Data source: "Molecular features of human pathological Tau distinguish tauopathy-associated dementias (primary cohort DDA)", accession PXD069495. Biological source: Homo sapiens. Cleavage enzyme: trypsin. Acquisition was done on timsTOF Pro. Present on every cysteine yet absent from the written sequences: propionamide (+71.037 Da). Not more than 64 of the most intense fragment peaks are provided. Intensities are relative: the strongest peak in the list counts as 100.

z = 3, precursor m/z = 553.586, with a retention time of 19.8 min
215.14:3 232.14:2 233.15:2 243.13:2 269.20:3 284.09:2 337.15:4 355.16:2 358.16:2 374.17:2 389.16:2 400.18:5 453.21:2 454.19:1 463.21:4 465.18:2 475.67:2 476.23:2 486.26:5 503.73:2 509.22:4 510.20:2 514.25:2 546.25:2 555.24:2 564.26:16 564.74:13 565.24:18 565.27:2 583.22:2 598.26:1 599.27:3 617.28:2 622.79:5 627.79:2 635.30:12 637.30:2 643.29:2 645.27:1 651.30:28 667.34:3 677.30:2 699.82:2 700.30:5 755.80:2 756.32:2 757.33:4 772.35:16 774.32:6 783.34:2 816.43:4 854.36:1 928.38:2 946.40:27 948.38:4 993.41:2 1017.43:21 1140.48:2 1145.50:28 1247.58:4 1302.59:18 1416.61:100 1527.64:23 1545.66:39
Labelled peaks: 232.14 -> y2 +GR | 463.21 -> y4 +GC | 564.26 -> y5 +T | 635.30 -> y6 +A | 772.35 -> y7 +H | 946.40 -> y8 +C | 1017.43 -> y9 +A | 509.22 -> y9++ | 1145.50 -> y10 +Q | 622.79 -> y11++ +V | 651.30 -> y12++ +G | 1416.61 -> y13 +D | 1545.66 -> y14 +E | 243.13 -> b2 +LE | 358.16 -> b3 +D | 514.25 -> b5 +GV | 389.16 -> y3-NH3 | 546.25 -> y5-H2O | 617.28 -> y6-H2O | 928.38 -> y8-H2O | 465.18 -> y8-NH3++ | 564.74 -> y10-NH3++ | 700.30 -> y13-NH3++ | 1527.64 -> y14-H2O | 503.73 -> b9-H2O++ | 215.14 -> a2 | 486.26 -> a5 | 454.19 -> int(ACHA) | 565.24 -> y10-NH3++ 13C
Ranked matches:
1. LEDGVQACHATGCGR [99%]
Theoretical neutral mass: 1657.7301 Da
Cleavages seen: 12 of 14
Taxon: Homo sapiens
Observed mass: 1657.736 Da
Stretches of unproven order: G12-C13, G14-R15